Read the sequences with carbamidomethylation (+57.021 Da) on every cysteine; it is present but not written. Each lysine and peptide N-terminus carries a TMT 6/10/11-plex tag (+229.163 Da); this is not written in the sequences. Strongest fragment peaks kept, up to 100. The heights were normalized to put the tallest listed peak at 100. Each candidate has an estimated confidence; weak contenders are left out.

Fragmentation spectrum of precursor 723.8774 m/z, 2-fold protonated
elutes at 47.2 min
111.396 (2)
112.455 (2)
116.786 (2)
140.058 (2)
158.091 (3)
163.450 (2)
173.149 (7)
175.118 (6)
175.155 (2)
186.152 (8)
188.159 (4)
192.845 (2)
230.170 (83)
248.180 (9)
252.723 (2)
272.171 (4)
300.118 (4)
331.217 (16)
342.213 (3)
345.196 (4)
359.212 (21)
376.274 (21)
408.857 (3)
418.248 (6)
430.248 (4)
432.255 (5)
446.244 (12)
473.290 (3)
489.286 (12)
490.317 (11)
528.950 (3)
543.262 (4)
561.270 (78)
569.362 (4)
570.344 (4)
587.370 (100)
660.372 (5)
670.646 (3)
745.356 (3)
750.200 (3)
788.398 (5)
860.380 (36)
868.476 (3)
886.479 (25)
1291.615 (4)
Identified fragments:
587.370 → y3
230.170 → tag ion
561.270 → b3
860.380 → b6
886.479 → y6
359.212 → b1
376.274 → y1
331.217 → a1
446.244 → b2
490.317 → y2
418.248 → a2
543.262 → b3-H2O
570.344 → y3-NH3
300.118 → internal SDP
569.362 → y3-H2O
745.356 → b5
473.290 → y2-NH3
868.476 → y6-H2O
Candidate: ESDPSDPNK 0.99
Mods: only the fixed ones
Calculated monoisotopic mass: 1445.7404 Da
Precursor error: -0.1 ppm
Explained intensity: 80%
From protein: SRSF protein kinase 2 (SRPK2, P78362)
Neutral mass: 1445.740 Da
Residues the ladder does not order: P4-S5

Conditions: Sample organism: Homo sapiens. Four biliary tract cancer cell lines were treated with the LAT1-specific inhibitor JPH203 to examine changes in protein expression and phosphorylation signalling. Treated and control samples of each cell line were labelled with tandem mass tags and analysed as whole proteome and as IMAC-enriched phosphoproteome, each labelled set split into several fractions. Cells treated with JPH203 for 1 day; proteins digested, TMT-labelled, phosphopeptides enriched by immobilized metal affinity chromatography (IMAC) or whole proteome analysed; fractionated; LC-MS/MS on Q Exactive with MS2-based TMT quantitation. Sample conditions: strain: HuCCT1; material: biliary tract cancer cells; extract: whole proteome. Cleavage enzyme: trypsin. Mass spectrometer used: Q Exactive.